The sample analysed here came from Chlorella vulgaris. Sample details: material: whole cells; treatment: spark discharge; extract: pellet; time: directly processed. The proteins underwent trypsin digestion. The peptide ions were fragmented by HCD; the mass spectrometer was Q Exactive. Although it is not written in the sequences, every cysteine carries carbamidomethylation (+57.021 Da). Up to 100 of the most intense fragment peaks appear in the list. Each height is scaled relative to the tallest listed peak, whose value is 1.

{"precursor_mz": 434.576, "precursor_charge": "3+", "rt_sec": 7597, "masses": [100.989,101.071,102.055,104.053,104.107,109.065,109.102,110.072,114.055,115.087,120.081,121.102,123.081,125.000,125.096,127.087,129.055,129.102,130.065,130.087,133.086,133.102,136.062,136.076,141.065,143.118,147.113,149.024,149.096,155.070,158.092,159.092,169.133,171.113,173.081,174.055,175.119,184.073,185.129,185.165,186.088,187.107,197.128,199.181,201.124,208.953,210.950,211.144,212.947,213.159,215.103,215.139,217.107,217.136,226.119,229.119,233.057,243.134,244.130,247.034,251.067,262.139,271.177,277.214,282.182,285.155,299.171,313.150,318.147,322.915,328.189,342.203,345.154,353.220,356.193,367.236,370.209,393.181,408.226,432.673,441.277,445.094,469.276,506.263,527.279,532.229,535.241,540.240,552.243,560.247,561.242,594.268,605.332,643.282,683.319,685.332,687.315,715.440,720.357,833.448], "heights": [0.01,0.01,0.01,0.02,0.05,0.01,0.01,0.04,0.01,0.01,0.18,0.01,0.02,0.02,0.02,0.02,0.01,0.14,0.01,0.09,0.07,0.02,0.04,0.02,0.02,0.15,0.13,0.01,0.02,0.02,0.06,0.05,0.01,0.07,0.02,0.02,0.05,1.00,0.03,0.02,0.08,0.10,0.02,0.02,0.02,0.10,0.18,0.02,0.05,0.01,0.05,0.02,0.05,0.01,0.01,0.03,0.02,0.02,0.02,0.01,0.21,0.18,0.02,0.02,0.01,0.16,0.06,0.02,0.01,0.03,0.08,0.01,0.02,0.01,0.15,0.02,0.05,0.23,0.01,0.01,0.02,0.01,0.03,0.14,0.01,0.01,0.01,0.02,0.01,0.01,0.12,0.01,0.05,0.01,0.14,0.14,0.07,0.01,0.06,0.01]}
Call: AVNALLDVIMDK
Match probability: 99%
Mods: none | Cleavages seen: 10 of 11 | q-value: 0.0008 | Order not fixed by the main ion series: A1-V2
Peak labels:
| m/z | ion |
|---|---|
| 104.053 | imm. M |
| 129.102 | y1-H2O |
| 130.087 | y1-NH3 |
| 143.118 | a2 |
| 147.113 | y1 |
| 171.113 | b2 |
| 244.130 | y2-H2O |
| 262.139 | y2 |
| 285.155 | b3 |
| 299.171 | internal NAL |
| 328.189 | internal LDV |
| 342.203 | internal LLD |
| 356.193 | b4 |
| 393.181 | y3 |
| 469.276 | b5 |
| 506.263 | y4 |
| 605.332 | y5 |
| 720.357 | y6 |
| 833.448 | y7 |